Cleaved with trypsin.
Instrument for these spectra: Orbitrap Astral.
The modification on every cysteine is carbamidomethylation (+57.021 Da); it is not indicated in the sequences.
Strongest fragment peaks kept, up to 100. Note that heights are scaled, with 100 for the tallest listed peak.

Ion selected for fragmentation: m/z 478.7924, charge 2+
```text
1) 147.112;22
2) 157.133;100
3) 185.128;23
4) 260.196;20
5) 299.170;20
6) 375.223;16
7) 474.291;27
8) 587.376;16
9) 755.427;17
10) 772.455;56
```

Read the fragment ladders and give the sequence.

The precursor has m/z 478.7924 and charge 2+, which gives a neutral mass of 955.570 Da.

Here is the y series, read from the C-terminus and starting from water plus a proton (19.018):
y1 147.112: +128.094 = K
y2 260.196: +113.084 = L/I
y3 375.223: +115.027 = D
y4 474.291: +99.068 = V
y5 587.376: +113.085 = L/I
y7 772.455: +185.079 = a gap, perhaps A + N, or G + Q
The gap from the last y ion to the whole peptide (MH+) is 184.12, which corresponds to a gap, perhaps A + L/I

Take a proton (1.007) as the start and read the b series from the N-terminus:
b2 185.128: +184.121 = a gap, perhaps A + L/I
b3 299.170: +114.042 = N

Joining the ladders at b 299.170 and y 587.376: 71.04 = A

Partial sequence: {184.121}NALVDLK. L is written for L/I.

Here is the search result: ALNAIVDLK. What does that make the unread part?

184.121 = AL (calculated 184.121)
Peptide mass: 955.570 Da (calculated).

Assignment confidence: 0.99
Assigned peaks: 147.112 is y1, 157.133 is a2, 185.128 is b2, 260.196 is y2, 299.170 is b3, 375.223 is y3, 474.291 is y4, 587.376 is y5, 755.427 is y7-NH3, 772.455 is y7